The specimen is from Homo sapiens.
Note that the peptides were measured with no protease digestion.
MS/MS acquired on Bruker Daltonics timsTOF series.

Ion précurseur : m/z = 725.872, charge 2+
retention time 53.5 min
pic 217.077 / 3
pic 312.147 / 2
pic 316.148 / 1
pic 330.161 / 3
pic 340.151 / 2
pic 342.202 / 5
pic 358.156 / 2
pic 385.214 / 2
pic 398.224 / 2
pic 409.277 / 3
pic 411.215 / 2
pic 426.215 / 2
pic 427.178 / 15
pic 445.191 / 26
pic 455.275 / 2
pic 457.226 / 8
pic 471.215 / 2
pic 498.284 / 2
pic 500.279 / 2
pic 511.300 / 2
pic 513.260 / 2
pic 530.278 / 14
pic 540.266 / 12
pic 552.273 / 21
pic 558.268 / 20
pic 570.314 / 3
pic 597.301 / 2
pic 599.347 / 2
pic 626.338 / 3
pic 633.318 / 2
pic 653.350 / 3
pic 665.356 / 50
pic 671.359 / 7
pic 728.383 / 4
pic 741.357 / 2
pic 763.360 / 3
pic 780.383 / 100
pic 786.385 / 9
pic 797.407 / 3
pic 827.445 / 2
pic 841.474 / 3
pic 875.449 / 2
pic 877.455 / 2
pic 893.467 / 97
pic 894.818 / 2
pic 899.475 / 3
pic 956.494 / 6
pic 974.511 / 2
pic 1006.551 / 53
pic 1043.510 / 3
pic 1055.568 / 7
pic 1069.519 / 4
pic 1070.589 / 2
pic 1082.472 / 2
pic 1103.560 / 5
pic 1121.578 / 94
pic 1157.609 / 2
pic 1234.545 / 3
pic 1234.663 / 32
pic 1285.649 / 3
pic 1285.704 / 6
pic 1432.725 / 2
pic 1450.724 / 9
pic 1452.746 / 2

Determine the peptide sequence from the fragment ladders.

The precursor ion at m/z 725.872 carries charge 2+, so its neutral mass is 1449.729 Da.

y series (read from the C-terminus; start 19.018, water plus a proton):
y? 552.273: +533.255 = residues left unassigned
y? 665.356: +113.083 = L/I
y? 780.383: +115.027 = D
y? 893.467: +113.084 = L/I
y? 1006.551: +113.084 = L/I
y? 1121.578: +115.027 = D
y? 1234.663: +113.085 = L/I
What is left from the last y ion to MH+: 216.07 = a gap that could be C + L/I, or D + T, or E + S

The b ions, taken from the N-terminus, build up from a proton (1.007):
b2 217.077: +216.070 = a gap that could be D + T, or E + S
b3 330.161: +113.084 = L/I
b4 445.191: +115.030 = D
b5 558.268: +113.077 = L/I
b6 671.359: +113.091 = L/I
b7 786.385: +115.026 = D
b8 899.475: +113.090 = L/I
b9 1055.568: +156.093 = R
b11 1285.649: +230.081 = a gap that could be E + T
The last b ion falls 147.08 short of MH+ minus water, which corresponds to F

Together the steps give [216.070]LDLLDLR[230.081]F, with each open stretch written as its mass. L = Leu or Ile.

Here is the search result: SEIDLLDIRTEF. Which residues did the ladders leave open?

- SE: calculated 216.075, observed 216.070
- TE: calculated 230.090, observed 230.081
Peptide mass: 1449.735 Da (calculated).

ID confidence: 99%
Fragment ions: 780.383: y6+ | 893.467: y7+ | 1121.578: y9+ | 1006.551: y8+ | 665.356: y5+ | 1234.663: y10+ | 445.191: b4+ | 552.273: y4+ | 558.268: b5+ | 427.178: b4-H2O+ | 530.278: a5+ | 540.266: b5-H2O+ | 1450.724: precursor+ | 786.385: b7+ | 457.226: int DLLD | 671.359: b6+ | 1055.568: b9+ | 1103.560: y9-H2O+ | 342.202: int IDL | 330.161: b3+ | 1285.649: b11+ | 653.350: b6-H2O+ | 763.360: y6-NH3+ | 217.077: b2+ | 899.475: b8+ | 385.214: int DIR | 500.279: int IRTE | 358.156: int EID | 340.151: int EID-H2O | 875.449: y7-H2O+